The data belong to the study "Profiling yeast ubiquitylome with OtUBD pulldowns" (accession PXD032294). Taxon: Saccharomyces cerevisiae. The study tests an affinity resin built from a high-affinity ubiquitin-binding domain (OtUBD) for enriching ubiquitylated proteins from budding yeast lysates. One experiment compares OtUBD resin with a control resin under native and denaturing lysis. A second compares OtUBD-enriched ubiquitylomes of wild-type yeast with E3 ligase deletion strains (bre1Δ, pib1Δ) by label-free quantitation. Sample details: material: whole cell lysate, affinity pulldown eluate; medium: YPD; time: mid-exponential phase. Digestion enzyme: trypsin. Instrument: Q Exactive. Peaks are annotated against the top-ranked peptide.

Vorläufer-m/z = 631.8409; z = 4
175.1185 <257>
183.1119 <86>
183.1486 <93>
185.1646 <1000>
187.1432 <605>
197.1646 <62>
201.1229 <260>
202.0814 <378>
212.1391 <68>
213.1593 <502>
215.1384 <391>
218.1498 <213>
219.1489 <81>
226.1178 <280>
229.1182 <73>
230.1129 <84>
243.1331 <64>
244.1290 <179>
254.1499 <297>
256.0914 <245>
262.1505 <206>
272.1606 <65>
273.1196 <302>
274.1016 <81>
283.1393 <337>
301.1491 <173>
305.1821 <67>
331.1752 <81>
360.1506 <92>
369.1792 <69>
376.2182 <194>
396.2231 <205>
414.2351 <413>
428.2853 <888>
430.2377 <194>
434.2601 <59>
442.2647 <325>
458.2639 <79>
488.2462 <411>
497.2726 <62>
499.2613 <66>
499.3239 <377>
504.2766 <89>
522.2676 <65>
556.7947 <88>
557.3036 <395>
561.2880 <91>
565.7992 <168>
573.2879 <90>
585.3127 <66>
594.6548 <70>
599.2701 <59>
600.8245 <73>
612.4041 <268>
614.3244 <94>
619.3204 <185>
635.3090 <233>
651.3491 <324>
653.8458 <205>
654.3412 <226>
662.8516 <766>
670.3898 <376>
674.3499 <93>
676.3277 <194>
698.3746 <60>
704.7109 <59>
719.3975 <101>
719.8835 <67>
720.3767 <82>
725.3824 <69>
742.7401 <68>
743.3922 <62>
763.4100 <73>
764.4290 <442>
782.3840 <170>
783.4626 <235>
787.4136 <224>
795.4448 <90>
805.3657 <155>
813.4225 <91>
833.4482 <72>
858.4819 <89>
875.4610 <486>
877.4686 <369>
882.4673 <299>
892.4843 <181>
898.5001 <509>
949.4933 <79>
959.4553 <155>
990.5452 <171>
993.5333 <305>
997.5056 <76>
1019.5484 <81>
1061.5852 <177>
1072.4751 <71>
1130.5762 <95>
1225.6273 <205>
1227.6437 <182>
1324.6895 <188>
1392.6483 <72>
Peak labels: {"305.1821": "y3", "376.2182": "y4", "504.2766": "y5", "651.3491": "y6", "764.4290": "y7", "892.4843": "y8", "993.5333": "y9", "497.2726": "y9++", "565.7992": "y10++", "1227.6437": "y11", "614.3244": "y11++", "1324.6895": "y12", "662.8516": "y12++", "719.3975": "y13++", "594.6548": "y16+++", "301.1491": "b3", "414.2351": "b4", "743.3922": "b7", "959.4553": "b9", "600.8245": "b11++", "244.1290": "y5-NH3++", "875.4610": "y8-NH3", "556.7947": "y10-H2O++", "653.8458": "y12-H2O++", "654.3412": "y12-NH3++", "882.4673": "y16-H2O++", "283.1393": "b3-H2O", "396.2231": "b4-H2O", "725.3824": "b7-H2O", "230.1129": "AGT internal"}
Rank 1: GDKITLDTDKLPPHTQIFQAGTK
Conf.: 99%
Other contenders: none close
Modifications: none; Formula: C112H182N30O36; Calculated mass: 2523.3333 Da; Precursor mass error: +0.5 ppm; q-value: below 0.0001; Protein: Bifunctional purine biosynthetic protein ADE5,7 (ADE57, P07244); Location: 363-385; Measured neutral mass: 2523.334 Da